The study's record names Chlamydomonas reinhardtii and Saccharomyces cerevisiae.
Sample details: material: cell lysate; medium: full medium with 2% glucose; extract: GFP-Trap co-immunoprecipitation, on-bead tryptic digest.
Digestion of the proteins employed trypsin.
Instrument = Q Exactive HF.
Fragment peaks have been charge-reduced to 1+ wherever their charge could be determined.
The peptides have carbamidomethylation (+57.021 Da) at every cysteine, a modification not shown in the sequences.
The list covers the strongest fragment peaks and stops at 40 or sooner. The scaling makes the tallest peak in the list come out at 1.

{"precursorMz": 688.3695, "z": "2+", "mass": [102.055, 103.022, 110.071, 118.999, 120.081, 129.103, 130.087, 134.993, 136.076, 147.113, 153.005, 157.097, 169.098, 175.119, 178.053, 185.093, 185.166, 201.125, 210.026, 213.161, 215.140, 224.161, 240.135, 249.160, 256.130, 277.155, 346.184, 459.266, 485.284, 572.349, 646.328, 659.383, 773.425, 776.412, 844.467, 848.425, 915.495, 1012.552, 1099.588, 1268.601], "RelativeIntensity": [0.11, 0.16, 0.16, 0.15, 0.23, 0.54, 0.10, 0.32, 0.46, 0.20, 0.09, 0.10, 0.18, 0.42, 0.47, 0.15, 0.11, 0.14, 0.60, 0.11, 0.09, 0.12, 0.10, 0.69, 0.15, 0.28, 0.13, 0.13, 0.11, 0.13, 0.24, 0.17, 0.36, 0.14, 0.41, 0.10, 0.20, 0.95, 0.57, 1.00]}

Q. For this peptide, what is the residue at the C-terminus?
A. R, that is, arginine.

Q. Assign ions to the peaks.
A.
y10 1012.552
a2 249.160
y11 1099.588
imm Y 136.076
y1 175.119
y8 844.467
y7 773.425
b2 277.155
y9 915.495
internal-PA 169.098
y6 659.383
internal-SPA 256.130
internal-SP 185.093
internal-IS 201.125
y4 459.266
y5 572.349
y3 346.184
internal-PAA 240.135
internal-SP-CO 157.097

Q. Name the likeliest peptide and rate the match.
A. YISPAANSLINGR
How sure: near certain, 99%
Close rivals: none found

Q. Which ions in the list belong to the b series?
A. b2.